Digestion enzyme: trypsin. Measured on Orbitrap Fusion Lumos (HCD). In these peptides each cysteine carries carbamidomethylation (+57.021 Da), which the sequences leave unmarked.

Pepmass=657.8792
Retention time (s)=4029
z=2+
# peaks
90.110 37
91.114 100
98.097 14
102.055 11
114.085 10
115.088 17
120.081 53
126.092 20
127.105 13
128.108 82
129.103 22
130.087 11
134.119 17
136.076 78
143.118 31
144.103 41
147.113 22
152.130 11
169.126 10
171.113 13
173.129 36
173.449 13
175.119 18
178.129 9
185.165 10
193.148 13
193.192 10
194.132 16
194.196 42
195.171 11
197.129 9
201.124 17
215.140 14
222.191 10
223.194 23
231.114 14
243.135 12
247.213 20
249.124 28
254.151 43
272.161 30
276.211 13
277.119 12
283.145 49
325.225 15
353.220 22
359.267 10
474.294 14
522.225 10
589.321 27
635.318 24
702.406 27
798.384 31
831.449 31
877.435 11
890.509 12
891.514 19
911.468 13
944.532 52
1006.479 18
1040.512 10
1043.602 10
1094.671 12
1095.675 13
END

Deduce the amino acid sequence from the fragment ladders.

Since the precursor at m/z 657.8792 has charge 2+, its neutral mass is 1313.744 Da.

y ladder from the C-terminus, baseline water + proton = 19.018:
y1 147.113: +128.095 = K
y3 359.267: +212.154 = a gap that could be L/I + V
y4 474.294: +115.027 = D
y5 589.321: +115.027 = maybe D
y6 702.406: +113.085 = L/I
y7 831.449: +129.043 = E
y8 944.532: +113.083 = L/I
y9 1043.602: +99.070 = V
Subtracting the last y ion from MH+: 271.15 = a stretch that the mass alone does not identify

b fragments, read from the N-terminus, starting with one proton (1.007):
b2 171.113: +170.106 = a gap that could be A + V, or G + L/I
b3 272.161: +101.048 = T

Combined: <gap 170.106>TVLEL<gap 115.027>D<gap 212.154>K. These steps give only the mass of each gap. I and L are not distinguished.

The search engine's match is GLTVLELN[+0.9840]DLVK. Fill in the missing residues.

- GL: calculated 170.106, observed 170.106
- N[+0.9840]: calculated 115.027, observed 115.027
- LV: calculated 212.152, observed 212.154
Peptide mass: 1313.744 Da (calculated).

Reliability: firm
Fragment annotation:
E immonium: 102.055
y1-H2O+: 129.103
y1-NH3+: 130.087
a2+: 143.118
y1+: 147.113
b2+: 171.113
b3-H2O+: 254.151
b3+: 272.161
b4-H2O+: 353.220
y3+: 359.267
y4+: 474.294
y5+: 589.321
y6+: 702.406
y7+: 831.449
y8+: 944.532
y9+: 1043.602